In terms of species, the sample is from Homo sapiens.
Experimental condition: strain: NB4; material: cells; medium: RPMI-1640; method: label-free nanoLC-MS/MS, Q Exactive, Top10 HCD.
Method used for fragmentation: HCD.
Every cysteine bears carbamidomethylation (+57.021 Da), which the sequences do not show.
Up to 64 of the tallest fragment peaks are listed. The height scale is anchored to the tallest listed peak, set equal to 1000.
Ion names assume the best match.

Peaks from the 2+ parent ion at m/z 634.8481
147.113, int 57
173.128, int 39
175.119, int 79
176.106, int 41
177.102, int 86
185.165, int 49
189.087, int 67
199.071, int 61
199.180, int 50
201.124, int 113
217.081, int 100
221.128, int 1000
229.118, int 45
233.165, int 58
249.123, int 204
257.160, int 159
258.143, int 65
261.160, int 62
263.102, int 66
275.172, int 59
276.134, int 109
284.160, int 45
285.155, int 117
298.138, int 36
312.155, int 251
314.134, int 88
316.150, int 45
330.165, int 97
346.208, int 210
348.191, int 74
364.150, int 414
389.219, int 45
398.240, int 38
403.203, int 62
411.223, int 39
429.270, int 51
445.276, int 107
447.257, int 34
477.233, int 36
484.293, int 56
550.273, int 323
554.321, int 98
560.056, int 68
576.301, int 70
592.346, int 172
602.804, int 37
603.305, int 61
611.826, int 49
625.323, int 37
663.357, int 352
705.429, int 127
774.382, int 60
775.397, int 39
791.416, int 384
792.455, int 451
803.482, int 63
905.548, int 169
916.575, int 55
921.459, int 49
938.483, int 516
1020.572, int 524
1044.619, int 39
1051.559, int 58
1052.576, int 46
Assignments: 147.113 y1; 275.172 y2; 346.208 y3; 445.276 y4; 592.346 y5; 705.429 y6; 792.455 y7; 905.548 y8; 1020.572 y9; 249.123 b2; 364.150 b3; 477.233 b4; 257.160 y2-H2O; 258.143 y2-NH3; 221.128 a2; 173.128 internal LS-CO; 201.124 internal LS; 229.118 internal DL; 233.165 internal LF-CO; 261.160 internal LF; 263.102 internal FD; 298.138 internal DLS-H2O; 316.150 internal DLS; 348.191 internal SLF; 447.257 internal SLFV
ID: TFDLSLFVAQK
Chance of being right: 0.99
Molecular formula: C60H93N13O17
Bonds covered: 9 of 10
Source protein: Mitochondrial import receptor subunit TOM22 homolog (TOMM22, Q9NS69)
Location: 66-76
Protein's organism: Homo sapiens
Neutral mass: 1267.682 Da
Another precursor seems to contribute: DTIFQIFNNR (2+), giving 175.119 y1; 217.081 b2; 330.165 b3; 403.203 y3; 550.273 y4; 663.357 y5; 791.416 y6; 938.483 y7